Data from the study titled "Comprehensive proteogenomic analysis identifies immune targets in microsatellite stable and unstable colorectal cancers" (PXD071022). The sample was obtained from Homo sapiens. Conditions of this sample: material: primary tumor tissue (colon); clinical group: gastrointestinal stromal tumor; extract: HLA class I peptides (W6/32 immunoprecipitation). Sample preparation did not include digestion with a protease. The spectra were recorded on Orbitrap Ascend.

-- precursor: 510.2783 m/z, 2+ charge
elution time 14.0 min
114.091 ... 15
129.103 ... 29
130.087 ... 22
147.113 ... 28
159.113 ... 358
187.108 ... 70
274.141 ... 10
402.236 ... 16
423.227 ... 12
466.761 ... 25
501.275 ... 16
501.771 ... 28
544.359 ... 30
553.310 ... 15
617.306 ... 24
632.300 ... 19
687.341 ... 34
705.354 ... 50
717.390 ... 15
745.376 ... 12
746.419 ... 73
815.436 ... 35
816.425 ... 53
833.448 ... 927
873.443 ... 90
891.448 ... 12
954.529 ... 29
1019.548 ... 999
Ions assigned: 147.11 = y1 +K, 544.36 = y4 +RIQ, 746.42 = y6 +SD, 833.45 = y7 +S, 466.76 = y8^2 +V, 187.11 = b2 +SV, 274.14 = b3 +S, 632.30 = b6 +SDR, 745.38 = b7 +I, 873.44 = b8 +Q, 129.10 = y1-H2O, 130.09 = y1-NH3, 815.44 = y7-H2O, 816.43 = y7-NH3, 159.11 = a2, 717.39 = a7, 501.28 = precursor-H2O^2, 501.77 = precursor-NH3^2, 1019.55 = precursor
Ranked matches:
  SVSSDRIQK: 99%
Mods: none | Monoisotopic mass: 1018.5407 Da | Mass error: +1.3 ppm | Matched intensity: 93% | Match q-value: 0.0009 | Protein's organism: Homo sapiens | Neutral mass: 1018.542 Da | Residues the ladder does not order: S4-D5